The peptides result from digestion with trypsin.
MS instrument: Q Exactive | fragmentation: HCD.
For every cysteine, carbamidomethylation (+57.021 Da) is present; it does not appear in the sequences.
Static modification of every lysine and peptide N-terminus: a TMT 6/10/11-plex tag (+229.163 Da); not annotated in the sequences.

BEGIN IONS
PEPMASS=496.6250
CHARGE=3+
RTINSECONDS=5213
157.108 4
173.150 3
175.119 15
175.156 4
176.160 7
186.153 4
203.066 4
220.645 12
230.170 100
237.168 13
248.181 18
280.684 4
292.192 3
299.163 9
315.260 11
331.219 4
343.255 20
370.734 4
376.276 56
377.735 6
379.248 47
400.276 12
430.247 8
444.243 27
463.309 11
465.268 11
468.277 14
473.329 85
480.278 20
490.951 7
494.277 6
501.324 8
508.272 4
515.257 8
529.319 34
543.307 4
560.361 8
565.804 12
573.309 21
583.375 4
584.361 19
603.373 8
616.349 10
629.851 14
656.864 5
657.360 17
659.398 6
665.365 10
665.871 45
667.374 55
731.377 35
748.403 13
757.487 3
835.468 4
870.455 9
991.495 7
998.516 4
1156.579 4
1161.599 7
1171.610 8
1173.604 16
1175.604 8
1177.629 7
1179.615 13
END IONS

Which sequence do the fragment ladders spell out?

Taking the precursor at m/z 496.6250 with its charge of 3+, we get a neutral mass of 1486.853 Da.

y ions read from the C-terminal end; the starting point is water plus a proton (19.018):
y1 376.276: +357.258 = K(+229.16)
y2 473.329: +97.053 = P
y4 757.487: +284.158 = maybe Q + R; order not shown
Last y ion to MH+: 730.37 = a gap that this step does not resolve

b ions: N-terminus first, starting mass one proton (1.007):
b1 343.255: +342.248 = L/I with the terminal +229.16
b2 400.276: +57.021 = G
b3 529.319: +129.043 = E
b4 616.349: +87.030 = S
b5 731.377: +115.028 = D

Together the steps give LGESD<284.158>PK, with each open stretch written as its mass. L is written for L/I.

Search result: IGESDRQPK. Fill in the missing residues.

RQ accounts for the 284.158 gap (calc. 284.160).
Total: 1486.851 Da calculated, 1486.853 Da from the precursor.

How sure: 99%
Peak assignments: 203.066 internal SD | 230.170 intact tag | 237.168 y2(2+) | 315.260 a1 | 343.255 b1 | 370.734 y4-17(2+) | 376.276 y1 | 379.248 y4(2+) | 400.276 b2 | 444.243 b6(2+) | 473.329 y2 | 480.278 y6(2+) | 490.951 prec-17(3+) | 501.324 a3 | 508.272 b7(2+) | 529.319 b3 | 573.309 y8(2+) | 583.375 y3-18 | 584.361 y3-17 | 616.349 b4 | 731.377 b5 | 757.487 y4 | 870.455 b6-17 | 998.516 b7-17